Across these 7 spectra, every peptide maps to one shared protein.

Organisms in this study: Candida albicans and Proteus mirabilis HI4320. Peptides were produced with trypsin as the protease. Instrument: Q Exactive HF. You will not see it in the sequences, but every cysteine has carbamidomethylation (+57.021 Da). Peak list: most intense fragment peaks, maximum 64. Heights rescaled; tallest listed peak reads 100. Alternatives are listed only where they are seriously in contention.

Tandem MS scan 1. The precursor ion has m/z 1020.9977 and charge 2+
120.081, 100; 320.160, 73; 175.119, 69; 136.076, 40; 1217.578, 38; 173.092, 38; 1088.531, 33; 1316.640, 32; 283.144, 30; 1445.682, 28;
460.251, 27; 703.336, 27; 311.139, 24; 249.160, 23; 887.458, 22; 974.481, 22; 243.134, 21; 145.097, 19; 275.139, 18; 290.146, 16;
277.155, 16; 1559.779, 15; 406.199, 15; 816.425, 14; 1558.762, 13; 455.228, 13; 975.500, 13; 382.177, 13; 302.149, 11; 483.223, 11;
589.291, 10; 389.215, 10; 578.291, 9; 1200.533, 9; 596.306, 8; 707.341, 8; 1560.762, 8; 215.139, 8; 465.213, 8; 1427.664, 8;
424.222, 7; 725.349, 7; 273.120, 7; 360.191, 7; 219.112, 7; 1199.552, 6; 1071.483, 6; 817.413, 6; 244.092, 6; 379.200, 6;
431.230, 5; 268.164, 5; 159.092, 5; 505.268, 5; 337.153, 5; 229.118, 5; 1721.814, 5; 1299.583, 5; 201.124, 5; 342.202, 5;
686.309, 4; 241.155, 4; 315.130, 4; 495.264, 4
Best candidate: TAFYLEVENSAINEAVDR, probability 99%
Interpreted peaks: F immonium 120.081, b3 320.160, y1 175.119, Y immonium 136.076, y11 1217.578, b2 173.092, y10 1088.531, y12 1316.640, internal-FY-CO 283.144, y13 1445.682, y4 460.251, y6 703.336, internal-FY 311.139, internal-YL-CO 249.160, y8 887.458, y9 974.481, internal-LE 243.134, a2 145.097, y2 290.146, internal-YL 277.155, internal-YLE 406.199, y7 816.425, y14 1558.762, a4 455.228, internal-AFY 382.177, b3-H2O 302.149, b4 483.223, y5 589.291, y3 389.215, b5-H2O 578.291, b5 596.306, b6-H2O 707.341, internal-LE-CO 215.139, b4-H2O 465.213, y13-H2O 1427.664, internal-FYL 424.222, b6 725.349, y2-NH3 273.120, internal-AF 219.112, y11-H2O 1199.552, internal-EN 244.092, internal-YLEV 505.268, internal-EV 229.118, y15 1721.814, internal-EV-CO 201.124, internal-LEV 342.202, y6-NH3 686.309, internal-NEA 315.130

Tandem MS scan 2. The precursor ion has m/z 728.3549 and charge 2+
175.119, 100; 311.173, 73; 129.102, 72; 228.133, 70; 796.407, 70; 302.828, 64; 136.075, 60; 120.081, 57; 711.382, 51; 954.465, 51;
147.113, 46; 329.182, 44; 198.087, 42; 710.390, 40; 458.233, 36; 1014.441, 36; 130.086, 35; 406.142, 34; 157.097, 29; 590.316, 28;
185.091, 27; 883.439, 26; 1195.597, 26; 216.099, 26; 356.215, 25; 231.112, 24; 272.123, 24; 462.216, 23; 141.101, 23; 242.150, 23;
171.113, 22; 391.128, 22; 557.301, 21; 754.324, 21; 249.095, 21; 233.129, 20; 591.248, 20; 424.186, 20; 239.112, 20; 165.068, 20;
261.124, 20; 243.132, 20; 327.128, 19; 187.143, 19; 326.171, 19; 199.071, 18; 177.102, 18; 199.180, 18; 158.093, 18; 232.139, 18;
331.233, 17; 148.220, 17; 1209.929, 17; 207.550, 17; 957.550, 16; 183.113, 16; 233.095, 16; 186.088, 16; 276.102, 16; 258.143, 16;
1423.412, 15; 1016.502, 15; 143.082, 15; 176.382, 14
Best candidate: LNTIPYYEEADK, probability 99%
Interpreted peaks: b3-H2O 311.173, y1-H2O 129.102, b2 228.133, Y immonium 136.075, y1 147.113, b3 329.182, y8 1014.441, y1-NH3 130.086, y4 462.216, y6 754.324, internal-PYY 424.186

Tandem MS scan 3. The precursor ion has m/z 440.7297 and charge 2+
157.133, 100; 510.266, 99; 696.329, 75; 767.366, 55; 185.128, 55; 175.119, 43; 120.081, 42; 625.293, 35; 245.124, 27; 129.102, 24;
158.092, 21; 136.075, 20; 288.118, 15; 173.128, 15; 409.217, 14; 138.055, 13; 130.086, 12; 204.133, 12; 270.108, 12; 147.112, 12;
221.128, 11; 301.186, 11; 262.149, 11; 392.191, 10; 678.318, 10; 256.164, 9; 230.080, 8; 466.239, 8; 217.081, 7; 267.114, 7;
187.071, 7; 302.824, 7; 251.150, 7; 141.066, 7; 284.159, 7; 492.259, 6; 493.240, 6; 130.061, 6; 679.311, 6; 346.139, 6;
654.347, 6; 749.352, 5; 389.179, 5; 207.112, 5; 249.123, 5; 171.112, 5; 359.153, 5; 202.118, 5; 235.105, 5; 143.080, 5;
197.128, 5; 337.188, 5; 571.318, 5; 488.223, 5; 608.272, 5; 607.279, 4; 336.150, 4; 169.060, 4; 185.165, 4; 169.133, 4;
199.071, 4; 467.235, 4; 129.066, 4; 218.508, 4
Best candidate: LAADTFSR, probability 99%
Interpreted peaks: a2 157.133, y4 510.266, y6 696.329, y7 767.366, b2 185.128, y1 175.119, F immonium 120.081, y5 625.293, y2-NH3 245.124, y1-NH3 158.092, internal-ADT 288.118, y3 409.217, internal-ADT-H2O 270.108, internal-TF-CO 221.128, y2 262.149, y3-NH3 392.191, y6-H2O 678.318, b3 256.164, internal-DT 217.081, internal-AD 187.071, y4-H2O 492.259, y4-NH3 493.240, y6-NH3 679.311, y7-H2O 749.352, internal-FS-CO 207.112, internal-TF 249.123, internal-AADT 359.153, internal-FS 235.105, internal-AA 143.080, y5-NH3 608.272, y5-H2O 607.279, internal-DT-H2O 199.071

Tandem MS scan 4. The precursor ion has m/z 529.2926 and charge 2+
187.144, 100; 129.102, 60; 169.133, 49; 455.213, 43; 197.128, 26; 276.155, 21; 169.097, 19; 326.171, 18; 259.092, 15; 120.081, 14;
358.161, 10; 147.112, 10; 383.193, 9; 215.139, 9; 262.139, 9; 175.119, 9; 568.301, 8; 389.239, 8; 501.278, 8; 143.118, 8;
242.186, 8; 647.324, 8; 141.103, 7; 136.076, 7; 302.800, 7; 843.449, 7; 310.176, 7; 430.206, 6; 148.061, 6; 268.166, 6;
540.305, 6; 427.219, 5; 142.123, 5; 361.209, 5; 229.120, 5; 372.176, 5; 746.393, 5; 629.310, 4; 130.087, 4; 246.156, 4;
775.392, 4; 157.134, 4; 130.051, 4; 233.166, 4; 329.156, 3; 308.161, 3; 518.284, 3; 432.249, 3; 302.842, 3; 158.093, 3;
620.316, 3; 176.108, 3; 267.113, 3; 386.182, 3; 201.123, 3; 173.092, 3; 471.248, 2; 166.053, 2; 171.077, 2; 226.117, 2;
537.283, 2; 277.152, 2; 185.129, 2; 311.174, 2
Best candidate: TLPVEEIKE, probability 99%
Interpreted peaks: a2 187.144, internal-PVEE 455.213, b2-H2O 197.128, y2 276.155, internal-PVE 326.171, internal-VEE 358.161, b2 215.139, internal-PVEEI 568.301, y3 389.239, y5 647.324, y7 843.449, y1 148.061, b5 540.305, internal-EEI 372.176, y6 746.393, y5-H2O 629.310, y1-H2O 130.051, internal-PVE-H2O 308.161, y4 518.284, internal-VEEI 471.248

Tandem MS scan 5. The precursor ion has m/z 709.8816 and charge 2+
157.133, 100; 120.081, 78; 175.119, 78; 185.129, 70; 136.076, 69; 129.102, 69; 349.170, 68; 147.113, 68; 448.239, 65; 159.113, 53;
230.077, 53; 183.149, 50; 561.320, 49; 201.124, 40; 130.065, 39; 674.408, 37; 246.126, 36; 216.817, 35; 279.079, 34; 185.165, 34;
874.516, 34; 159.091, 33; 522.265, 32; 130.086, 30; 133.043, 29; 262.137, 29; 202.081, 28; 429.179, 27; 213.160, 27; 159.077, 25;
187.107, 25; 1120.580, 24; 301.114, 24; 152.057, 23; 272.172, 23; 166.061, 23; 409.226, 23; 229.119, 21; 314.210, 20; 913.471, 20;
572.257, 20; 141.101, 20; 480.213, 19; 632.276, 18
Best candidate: LANDMTVLLVSDK, probability 99%
Interpreted peaks: a2 157.133, b2 185.129, y1-H2O 129.102, y3 349.170, y1 147.113, y4 448.239, y5 561.320, y6 674.408, y8 874.516, y1-NH3 130.086, y2 262.137, y10 1120.580, internal-AND 301.114

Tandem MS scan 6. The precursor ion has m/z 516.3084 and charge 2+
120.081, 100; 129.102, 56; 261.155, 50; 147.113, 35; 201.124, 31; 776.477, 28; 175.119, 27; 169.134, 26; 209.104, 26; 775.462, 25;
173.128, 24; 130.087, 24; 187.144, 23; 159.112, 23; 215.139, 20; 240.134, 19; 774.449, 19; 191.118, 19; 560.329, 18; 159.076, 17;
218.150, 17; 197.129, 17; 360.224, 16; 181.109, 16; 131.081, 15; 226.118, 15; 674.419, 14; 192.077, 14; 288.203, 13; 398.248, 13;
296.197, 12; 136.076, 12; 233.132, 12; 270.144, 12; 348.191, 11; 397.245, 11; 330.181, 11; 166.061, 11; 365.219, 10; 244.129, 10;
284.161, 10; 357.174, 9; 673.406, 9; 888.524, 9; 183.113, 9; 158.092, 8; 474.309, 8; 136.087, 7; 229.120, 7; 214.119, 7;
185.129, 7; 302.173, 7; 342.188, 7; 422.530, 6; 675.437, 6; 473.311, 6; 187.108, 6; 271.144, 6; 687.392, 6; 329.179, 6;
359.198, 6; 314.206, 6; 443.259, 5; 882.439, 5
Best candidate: ASVTLSLVNK, probability 99%
Interpreted peaks: y1-H2O 129.102, y2 261.155, y1 147.113, y1-NH3 130.087, b3-H2O 240.134, b2 159.076, y3 360.224, a2 131.081, y2-NH3 244.129, y4 473.311

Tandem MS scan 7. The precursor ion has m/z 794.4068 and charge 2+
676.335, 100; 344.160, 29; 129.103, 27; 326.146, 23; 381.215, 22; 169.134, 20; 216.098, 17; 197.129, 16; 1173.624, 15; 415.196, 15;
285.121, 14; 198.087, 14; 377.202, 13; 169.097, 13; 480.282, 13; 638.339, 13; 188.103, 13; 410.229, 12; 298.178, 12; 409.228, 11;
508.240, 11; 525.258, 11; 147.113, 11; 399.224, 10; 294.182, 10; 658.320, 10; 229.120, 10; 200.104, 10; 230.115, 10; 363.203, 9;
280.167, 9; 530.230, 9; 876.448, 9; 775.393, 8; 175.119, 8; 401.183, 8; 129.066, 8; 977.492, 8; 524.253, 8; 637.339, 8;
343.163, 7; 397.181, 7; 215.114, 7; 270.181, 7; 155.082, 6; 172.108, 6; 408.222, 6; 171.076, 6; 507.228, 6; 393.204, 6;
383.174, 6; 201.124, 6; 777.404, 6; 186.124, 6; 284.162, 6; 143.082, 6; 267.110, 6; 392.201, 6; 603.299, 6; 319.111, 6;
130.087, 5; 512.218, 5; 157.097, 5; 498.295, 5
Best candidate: NTQAPVTTVPAMTEK, probability 99%
Interpreted peaks: y6 676.335, b3 344.160, y1-H2O 129.103, b3-H2O 326.146, internal-PV-CO 169.134, b2 216.098, internal-PV 197.129, y11 1173.624, b4 415.196, b2-H2O 198.087, y3 377.202, internal-AP 169.097, a2 188.103, internal-PVT 298.178, y4 508.240, y1 147.113, internal-PVTT 399.224, y6-H2O 658.320, internal-QA 200.104, internal-TQ 230.115, internal-PVT-H2O 280.167, internal-PAMTE 530.230, y8 876.448, y7 775.393, internal-PAMT 401.183, y9 977.492, b4-H2O 397.181, internal-QA-CO 172.108, internal-VT 201.124, y1-NH3 130.087, internal-PVTTV 498.295

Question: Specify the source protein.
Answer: Protease 3 (ptrA, B4F2F8, Proteus mirabilis).

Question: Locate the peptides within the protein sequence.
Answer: LANDMTVLLVSDK (50-62), TAFYLEVENSAINEAVDR (128-145), LAADTFSR (248-255), NTQAPVTTVPAMTEK (260-274), ASVTLSLVNK (549-558), LNTIPYYEEADK (665-676), TLPVEEIKE (954-962).

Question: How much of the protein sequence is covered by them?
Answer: The coverage comes to 85 of 962 residues, or 9%.